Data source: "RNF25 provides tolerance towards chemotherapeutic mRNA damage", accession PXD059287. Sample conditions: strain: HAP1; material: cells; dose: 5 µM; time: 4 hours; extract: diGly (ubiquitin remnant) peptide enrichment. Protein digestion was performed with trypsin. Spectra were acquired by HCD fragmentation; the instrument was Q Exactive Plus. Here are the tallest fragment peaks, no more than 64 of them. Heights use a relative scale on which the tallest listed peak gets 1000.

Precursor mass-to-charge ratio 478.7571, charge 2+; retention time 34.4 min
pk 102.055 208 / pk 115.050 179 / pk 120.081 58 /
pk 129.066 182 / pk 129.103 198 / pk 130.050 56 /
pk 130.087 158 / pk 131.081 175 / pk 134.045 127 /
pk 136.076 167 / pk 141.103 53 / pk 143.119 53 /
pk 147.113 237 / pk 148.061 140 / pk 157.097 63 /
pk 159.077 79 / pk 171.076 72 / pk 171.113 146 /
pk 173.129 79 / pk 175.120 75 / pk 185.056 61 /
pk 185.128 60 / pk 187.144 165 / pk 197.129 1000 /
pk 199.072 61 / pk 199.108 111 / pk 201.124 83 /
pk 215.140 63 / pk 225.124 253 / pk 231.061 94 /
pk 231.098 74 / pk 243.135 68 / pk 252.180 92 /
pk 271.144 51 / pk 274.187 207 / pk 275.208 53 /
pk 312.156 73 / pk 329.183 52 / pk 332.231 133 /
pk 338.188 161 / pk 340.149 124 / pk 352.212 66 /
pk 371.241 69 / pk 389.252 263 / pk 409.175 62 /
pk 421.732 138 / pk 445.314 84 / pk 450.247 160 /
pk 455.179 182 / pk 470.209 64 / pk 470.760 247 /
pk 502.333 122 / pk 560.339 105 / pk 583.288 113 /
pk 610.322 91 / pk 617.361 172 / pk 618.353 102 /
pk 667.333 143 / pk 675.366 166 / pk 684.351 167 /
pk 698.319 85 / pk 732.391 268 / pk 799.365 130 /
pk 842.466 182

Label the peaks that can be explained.
* 197.13 = a2
* 732.39 = y5
* 389.25 = y2
* 225.12 = b2
* 147.11 = y1
* 129.10 = y1-H2O
* 455.18 = b4
* 617.36 = y4
* 130.09 = y1-NH3
* 340.15 = b3
* 502.33 = y3
* 312.16 = a3
* 371.24 = y2-H2O

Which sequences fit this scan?
(-17.03)-QIDDLK(+114.04)K
Conf.: very strong, 99%
Could also be: -

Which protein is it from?
Ataxin-2 (ATXN2, Q99700), residues 793 to 799.

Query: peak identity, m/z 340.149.
At m/z 340.149: b3, corresponding to the first 3 residues (QID), charge 1+.

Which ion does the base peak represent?
Assignment for m/z 197.129: a2, i.e. the first 2 residues (QI), charge 1+, minus CO.

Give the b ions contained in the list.
b2, b3 and b4.